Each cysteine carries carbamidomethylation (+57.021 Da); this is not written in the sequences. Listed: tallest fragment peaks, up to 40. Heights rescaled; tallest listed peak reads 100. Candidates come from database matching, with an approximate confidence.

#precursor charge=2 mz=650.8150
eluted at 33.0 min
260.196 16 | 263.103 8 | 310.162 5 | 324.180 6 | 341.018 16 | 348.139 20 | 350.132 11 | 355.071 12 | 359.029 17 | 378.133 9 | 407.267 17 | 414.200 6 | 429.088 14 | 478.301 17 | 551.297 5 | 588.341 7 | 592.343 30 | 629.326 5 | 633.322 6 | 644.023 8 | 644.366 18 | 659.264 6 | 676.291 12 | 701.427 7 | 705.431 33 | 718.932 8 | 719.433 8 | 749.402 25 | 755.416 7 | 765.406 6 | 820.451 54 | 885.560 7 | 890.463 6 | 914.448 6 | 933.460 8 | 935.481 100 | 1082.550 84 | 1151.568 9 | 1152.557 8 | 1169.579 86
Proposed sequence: MSFDDLNAFIK, 99%
Calculated mass: 1299.6169 Da; Mass error: -1.1 ppm; Backbone bonds with an ion: 9 of 10; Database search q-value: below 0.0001; Observed mass: 1299.615 Da
Fragment assignments:
y2	260.20
internal FD	263.10
b3-H2O	348.14
internal SFD	350.13
y3	407.27
internal DLNA	414.20
y4	478.30
y5	592.34
y6	705.43
y7	820.45
y8	935.48
y9	1082.55
y10-H2O	1151.57
y10-NH3	1152.56
y10	1169.58

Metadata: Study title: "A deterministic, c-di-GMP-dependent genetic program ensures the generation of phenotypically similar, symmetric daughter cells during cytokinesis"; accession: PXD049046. Sampled organism(s): Myxococcus xanthus. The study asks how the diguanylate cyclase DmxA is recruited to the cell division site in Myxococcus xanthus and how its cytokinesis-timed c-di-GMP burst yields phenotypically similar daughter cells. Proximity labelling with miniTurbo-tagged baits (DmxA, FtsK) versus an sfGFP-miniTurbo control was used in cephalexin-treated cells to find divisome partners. Sample details: material: cells; treatment: biotin 100 µM and cephalexin 35 µg/ml; time: 4 h; medium: 1% CTT liquid medium; extract: streptavidin enrichment of biotinylated proteins, on-bead tryptic digest. Protein digestion was performed with trypsin. Data were collected with HCD fragmentation on Orbitrap Exploris 480.